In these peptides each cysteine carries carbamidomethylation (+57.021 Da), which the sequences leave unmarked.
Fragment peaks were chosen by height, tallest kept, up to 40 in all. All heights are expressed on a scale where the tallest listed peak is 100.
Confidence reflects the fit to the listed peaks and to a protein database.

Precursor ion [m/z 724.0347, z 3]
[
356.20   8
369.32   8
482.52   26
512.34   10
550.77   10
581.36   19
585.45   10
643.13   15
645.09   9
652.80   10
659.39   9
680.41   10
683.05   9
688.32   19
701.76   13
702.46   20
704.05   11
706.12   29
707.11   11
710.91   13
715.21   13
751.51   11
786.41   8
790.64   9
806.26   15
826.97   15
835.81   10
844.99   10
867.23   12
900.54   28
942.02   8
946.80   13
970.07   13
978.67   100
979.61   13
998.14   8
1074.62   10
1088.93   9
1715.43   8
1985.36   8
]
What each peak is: 369.32 y3 +PPR; 482.52 y4 +L; 581.36 y5 +V; 751.51 y7 +GL; 826.97 y15^2; 900.54 y16^2 +M(+15.99); 978.67 y18^2 +GV; 844.99 b16^2; 786.41 b15-H2O^2
Candidates, best first: {"TIGVM(+15.99)TMVHGDNM(+15.99)GLVLPPR": 0.45, "TIGVM(+15.99)TM(+15.99)VHGDNMGLVLPPR": 0.35, "TIGVMTM(+15.99)VHGDNM(+15.99)GLVLPPR": 0.10}
Organism: Homo sapiens
Observed mass: 2169.082 Da

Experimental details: Species of origin: Homo sapiens. Experimental condition: strain: HEK293T; material: cell lysate; genotype: strep-tagged DX2 expression; extract: Strep-Tactin pull-down of DX2. Digestion: trypsin. Fragmentation: CID; instrument: LTQ Orbitrap. Fragment m/z values are accurate only to about 0.5.